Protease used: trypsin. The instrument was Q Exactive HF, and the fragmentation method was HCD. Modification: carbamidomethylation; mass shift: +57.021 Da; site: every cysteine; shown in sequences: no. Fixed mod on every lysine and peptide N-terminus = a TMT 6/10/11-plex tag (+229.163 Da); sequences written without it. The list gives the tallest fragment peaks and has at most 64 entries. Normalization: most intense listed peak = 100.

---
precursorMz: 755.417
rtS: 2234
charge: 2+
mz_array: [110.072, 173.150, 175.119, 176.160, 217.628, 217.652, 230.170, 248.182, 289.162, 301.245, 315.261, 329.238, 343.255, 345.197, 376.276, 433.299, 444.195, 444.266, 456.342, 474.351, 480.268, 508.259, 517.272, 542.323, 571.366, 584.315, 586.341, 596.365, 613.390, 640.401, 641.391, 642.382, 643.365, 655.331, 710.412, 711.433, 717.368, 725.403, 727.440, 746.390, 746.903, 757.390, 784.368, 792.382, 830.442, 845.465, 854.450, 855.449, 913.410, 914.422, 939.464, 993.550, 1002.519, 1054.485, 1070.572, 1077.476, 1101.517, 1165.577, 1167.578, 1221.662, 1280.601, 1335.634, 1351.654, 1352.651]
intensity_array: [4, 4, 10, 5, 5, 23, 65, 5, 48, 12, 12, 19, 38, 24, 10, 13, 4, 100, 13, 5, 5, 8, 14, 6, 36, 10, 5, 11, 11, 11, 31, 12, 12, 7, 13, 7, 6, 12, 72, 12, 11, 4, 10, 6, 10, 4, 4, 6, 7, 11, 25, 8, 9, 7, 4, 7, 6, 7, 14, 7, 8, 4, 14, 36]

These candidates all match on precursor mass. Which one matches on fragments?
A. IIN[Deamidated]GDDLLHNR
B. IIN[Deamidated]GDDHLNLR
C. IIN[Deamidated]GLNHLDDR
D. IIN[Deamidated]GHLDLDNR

Candidate D: IIN[Deamidated]GHLDLDNR. Ion matches (b and y): 9 for A, 7 for B, 7 for C and 11 for D.

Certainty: 99%
Ions assigned:
175.119: y1
289.162: y2
517.272: y4
939.464: y8
1054.485: y9
1167.578: y10
343.255: b1
456.342: b2
571.366: b3
993.550: b7
1221.662: b9
315.261: a1
746.903: precursor-NH3(2+)
110.072: imm. H
230.170: cleaved tag